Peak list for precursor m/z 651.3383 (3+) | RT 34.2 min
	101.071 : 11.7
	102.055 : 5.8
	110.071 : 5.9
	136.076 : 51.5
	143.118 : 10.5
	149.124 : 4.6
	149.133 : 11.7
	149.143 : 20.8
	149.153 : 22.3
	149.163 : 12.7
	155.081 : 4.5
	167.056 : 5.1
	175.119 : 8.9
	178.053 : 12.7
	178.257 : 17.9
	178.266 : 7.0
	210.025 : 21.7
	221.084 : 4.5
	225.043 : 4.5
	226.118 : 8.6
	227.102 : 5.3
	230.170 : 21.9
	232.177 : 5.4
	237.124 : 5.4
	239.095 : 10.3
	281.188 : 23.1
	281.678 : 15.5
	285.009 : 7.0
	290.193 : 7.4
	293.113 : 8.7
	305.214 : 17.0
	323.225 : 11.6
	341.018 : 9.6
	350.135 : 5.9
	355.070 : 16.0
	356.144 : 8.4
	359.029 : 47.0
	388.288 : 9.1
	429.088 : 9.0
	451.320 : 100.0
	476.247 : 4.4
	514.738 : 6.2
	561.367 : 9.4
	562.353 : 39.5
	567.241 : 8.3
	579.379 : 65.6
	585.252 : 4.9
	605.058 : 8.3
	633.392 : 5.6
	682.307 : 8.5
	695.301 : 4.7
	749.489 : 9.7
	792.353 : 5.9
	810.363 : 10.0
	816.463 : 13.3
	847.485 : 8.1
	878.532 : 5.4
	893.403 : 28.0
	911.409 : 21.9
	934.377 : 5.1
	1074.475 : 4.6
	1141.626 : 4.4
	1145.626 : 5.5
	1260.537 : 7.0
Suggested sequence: TPQPEEGATYEGIQK[+304.2071]
Probability: 99%
Chemical formula: C79[13C]7H135N19[15N]2O30 | Calculated mass: 1950.9859 Da | Explained intensity: 52% | Order not shown by the fragments: T1-E6, G7-A8
Annotated peaks:
	101.071 : 11.7 <imm(Q)>
	102.055 : 5.8 <imm(E)>
	110.071 : 5.9 <?>
	136.076 : 51.5 <imm(Y)>
	143.118 : 10.5 <?>
	149.124 : 4.6 <?>
	149.133 : 11.7 <?>
	149.143 : 20.8 <?>
	149.153 : 22.3 <?>
	149.163 : 12.7 <?>
	155.081 : 4.5 <?>
	167.056 : 5.1 <?>
	175.119 : 8.9 <?>
	178.053 : 12.7 <?>
	178.257 : 17.9 <?>
	178.266 : 7.0 <?>
	210.025 : 21.7 <?>
	221.084 : 4.5 <?>
	225.043 : 4.5 <?>
	226.118 : 8.6 <internal PQ>
	227.102 : 5.3 <internal PE>
	230.170 : 21.9 <?>
	232.177 : 5.4 <?>
	237.124 : 5.4 <?>
	239.095 : 10.3 <?>
	281.188 : 23.1 <?>
	281.678 : 15.5 <y2-NH3^2>
	285.009 : 7.0 <?>
	290.193 : 7.4 <y2^2>
	293.113 : 8.7 <internal YE>
	305.214 : 17.0 <intact tag>
	323.225 : 11.6 <?>
	341.018 : 9.6 <?>
	350.135 : 5.9 <internal YEG>
	355.070 : 16.0 <?>
	356.144 : 8.4 <internal PEE>
	359.029 : 47.0 <?>
	388.288 : 9.1 <?>
	429.088 : 9.0 <?>
	451.320 : 100.0 <y1>
	476.247 : 4.4 <?>
	514.738 : 6.2 <?>
	561.367 : 9.4 <y2-H2O>
	562.353 : 39.5 <y2-NH3>
	567.241 : 8.3 <?>
	579.379 : 65.6 <y2>
	585.252 : 4.9 <internal PEEGAT>
	605.058 : 8.3 <?>
	633.392 : 5.6 <?>
	682.307 : 8.5 <b6>
	695.301 : 4.7 <?>
	749.489 : 9.7 <y4>
	792.353 : 5.9 <b8-H2O>
	810.363 : 10.0 <b8>
	816.463 : 13.3 <?>
	847.485 : 8.1 <?>
	878.532 : 5.4 <y5>
	893.403 : 28.0 <b9-H2O>
	911.409 : 21.9 <b9>
	934.377 : 5.1 <?>
	1074.475 : 4.6 <b10>
	1141.626 : 4.4 <?>
	1145.626 : 5.5 <?>
	1260.537 : 7.0 <b12>

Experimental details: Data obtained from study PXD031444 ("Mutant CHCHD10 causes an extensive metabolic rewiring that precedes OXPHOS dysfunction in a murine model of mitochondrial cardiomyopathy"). The sample was taken from Mus musculus. The sample: material: heart. The protease here was trypsin. The fragmentation method was HCD, and the measurements were made on Orbitrap Fusion Lumos.